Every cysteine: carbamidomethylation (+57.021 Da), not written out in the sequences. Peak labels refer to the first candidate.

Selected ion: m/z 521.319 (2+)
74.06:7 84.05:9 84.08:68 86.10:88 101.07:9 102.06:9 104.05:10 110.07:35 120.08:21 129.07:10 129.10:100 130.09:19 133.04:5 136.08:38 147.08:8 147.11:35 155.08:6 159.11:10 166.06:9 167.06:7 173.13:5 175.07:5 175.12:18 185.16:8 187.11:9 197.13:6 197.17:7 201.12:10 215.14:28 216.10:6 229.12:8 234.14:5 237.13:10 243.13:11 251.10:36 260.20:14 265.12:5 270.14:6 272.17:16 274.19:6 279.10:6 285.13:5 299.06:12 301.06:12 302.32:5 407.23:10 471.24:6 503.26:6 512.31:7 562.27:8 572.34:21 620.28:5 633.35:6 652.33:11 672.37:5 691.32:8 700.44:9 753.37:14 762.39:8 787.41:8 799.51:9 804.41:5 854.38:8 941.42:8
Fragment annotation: 74.06 imm(T); 84.05 imm(E-H2O); 84.08 imm(K-NH3); 86.10 imm(L/I); 102.06 a_1; 129.10 y_1-H2O; 130.09 y_1-NH3; 147.11 y_1; 215.14 a_2; 243.13 b_2; 260.20 y_2; 572.34 y_5; 700.44 y_6; 799.51 y_7
Best candidate: EIVKPTNLK - 0.99
Mods: none | Precursor neutral mass: 1040.623 Da

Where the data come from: The sample material stems from Giardia duodenalis assemblage B. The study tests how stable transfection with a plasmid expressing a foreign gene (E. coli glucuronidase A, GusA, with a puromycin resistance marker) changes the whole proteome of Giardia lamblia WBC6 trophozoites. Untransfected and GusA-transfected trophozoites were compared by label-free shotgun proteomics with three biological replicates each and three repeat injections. The sample: strain: WBC6; material: trophozoites; genotype: wild type (untransfected); medium: modified TYI-S-33. The proteins were cleaved with trypsin. The instrument in this experiment was Q Exactive HF; ions were fragmented by HCD.